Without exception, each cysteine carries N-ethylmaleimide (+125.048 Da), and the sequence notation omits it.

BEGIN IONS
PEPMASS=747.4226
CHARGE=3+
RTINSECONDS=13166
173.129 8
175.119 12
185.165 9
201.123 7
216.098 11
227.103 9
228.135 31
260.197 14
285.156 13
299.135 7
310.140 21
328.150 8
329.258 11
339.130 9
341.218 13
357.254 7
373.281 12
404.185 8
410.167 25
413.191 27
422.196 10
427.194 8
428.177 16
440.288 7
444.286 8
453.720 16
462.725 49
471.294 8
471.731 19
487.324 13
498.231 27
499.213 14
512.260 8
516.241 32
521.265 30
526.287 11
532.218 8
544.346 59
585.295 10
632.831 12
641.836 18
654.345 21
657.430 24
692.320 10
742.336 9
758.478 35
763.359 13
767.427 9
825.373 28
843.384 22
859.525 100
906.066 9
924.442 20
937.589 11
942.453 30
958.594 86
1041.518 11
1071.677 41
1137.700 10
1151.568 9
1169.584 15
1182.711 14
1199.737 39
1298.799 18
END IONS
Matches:
1. QSASAAPETVVQLVTTLGNLLK, 0.99
Cleavages seen: 15 of 21 | Protein: Uncharacterized protein (Dmel\CG4554, Q9W246) | Position in protein: 1257-1278 | Stretches of unproven order: Q1-S2, A3-A6, P7-E8, L21-K22
Identified fragments: 173.129: internal TV-CO | 201.123: internal TV | 216.098: b2 | 227.103: internal PE | 228.135: internal VQ | 260.197: y2 | 285.156: internal LGN | 310.140: internal PET-H2O | 328.150: internal PET | 341.218: internal VQL | 373.281: y3 | 427.194: b5-H2O | 428.177: b5-NH3 | 440.288: internal VVQL | 487.324: y4 | 498.231: b6-H2O | 499.213: b6-NH3 | 516.241: b6 | 526.287: internal PETVV | 544.346: y5 | 654.345: internal PETVVQ | 657.430: y6 | 742.336: b8 | 758.478: y7 | 825.373: b9-H2O | 843.384: b9 | 859.525: y8 | 924.442: b10-H2O | 942.453: b10 | 958.594: y9 | 1041.518: b11 | 1071.677: y10 | 1151.568: b12-H2O | 1169.584: b12 | 1182.711: y11-NH3 | 1199.737: y11 | 1298.799: y12

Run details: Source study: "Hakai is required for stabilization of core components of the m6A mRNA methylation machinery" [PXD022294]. Derived from Drosophila melanogaster. The sample: strain: S2R+; material: cells; genotype: control knockdown (lacZ dsRNA). Enzymatic digestion was performed using trypsin. Spectra were acquired by HCD fragmentation; the instrument was Q Exactive Plus.